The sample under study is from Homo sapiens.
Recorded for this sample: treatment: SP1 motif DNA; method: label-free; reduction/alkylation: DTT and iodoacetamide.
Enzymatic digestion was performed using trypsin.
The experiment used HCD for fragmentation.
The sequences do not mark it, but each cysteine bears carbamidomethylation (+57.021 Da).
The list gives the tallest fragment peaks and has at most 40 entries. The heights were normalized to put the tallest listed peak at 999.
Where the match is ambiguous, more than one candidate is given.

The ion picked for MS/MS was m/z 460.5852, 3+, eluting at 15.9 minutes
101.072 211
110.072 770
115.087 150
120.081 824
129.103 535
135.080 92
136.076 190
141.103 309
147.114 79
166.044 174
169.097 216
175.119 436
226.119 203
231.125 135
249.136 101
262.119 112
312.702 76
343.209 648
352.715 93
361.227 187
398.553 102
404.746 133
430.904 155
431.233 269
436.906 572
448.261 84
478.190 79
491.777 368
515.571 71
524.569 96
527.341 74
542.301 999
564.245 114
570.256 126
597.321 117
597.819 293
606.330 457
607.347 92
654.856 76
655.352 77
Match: APQTSSSPPPVRR - 99%
Modifications: none; Formula: C58H98N20O19; Cleavages seen: 10 of 12; Protein: Serine/arginine repetitive matrix protein 1 (SRRM1, Q8IYB3); Protein positions: 690-702; Neutral mass: 1378.734 Da
Fragment annotation: 542.301 [y10++], 436.906 [y12+++], 606.330 [y11++], 175.119 [y1+], 491.777 [y9++], 141.103 [a2+], 597.819 [y11-NH3++], 169.097 [b2+], 101.072 [imm. Q], 361.227 [y6++], 404.746 [y7++], 597.321 [y11-H2O++], 352.715 [y6-NH3++], 448.261 [y8++], 655.352 [y12++ 13C], 312.702 [y5++], 654.856 [y12++], 527.341 [y4+]